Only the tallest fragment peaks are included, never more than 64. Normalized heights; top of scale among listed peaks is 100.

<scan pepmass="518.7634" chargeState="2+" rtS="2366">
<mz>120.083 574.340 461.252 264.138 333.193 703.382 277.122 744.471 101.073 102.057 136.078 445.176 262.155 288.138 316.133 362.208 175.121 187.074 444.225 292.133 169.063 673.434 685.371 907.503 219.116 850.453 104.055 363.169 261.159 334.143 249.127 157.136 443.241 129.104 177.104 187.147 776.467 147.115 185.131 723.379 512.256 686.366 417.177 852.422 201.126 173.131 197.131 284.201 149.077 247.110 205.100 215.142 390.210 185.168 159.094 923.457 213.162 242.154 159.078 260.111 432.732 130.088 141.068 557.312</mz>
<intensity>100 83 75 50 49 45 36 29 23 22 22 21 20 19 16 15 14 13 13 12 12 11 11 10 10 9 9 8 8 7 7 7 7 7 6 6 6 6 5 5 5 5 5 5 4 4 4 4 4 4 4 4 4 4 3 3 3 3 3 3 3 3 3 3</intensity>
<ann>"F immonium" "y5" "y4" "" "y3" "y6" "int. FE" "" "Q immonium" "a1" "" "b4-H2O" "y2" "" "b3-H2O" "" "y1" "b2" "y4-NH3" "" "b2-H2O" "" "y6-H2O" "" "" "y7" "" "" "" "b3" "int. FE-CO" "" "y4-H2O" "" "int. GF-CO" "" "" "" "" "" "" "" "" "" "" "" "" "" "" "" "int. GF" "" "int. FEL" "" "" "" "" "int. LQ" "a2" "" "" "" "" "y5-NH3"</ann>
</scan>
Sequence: EGFELQASR (high)
Calculated monoisotopic mass: 1035.4985 Da | Backbone bonds with an ion: 7 of 8 | Measured neutral mass: 1035.512 Da

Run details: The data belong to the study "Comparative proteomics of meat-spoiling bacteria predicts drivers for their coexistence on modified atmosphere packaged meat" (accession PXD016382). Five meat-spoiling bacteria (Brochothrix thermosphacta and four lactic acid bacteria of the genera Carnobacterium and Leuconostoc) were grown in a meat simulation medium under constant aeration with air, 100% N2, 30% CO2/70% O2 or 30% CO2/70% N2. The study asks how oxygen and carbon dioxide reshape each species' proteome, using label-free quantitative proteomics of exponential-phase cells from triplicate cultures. Recorded for this sample: material: bacterial cells; medium: meat simulation medium; time: exponential growth phase. Proteolysis was carried out with trypsin. Setup: Q Exactive HF-X, HCD.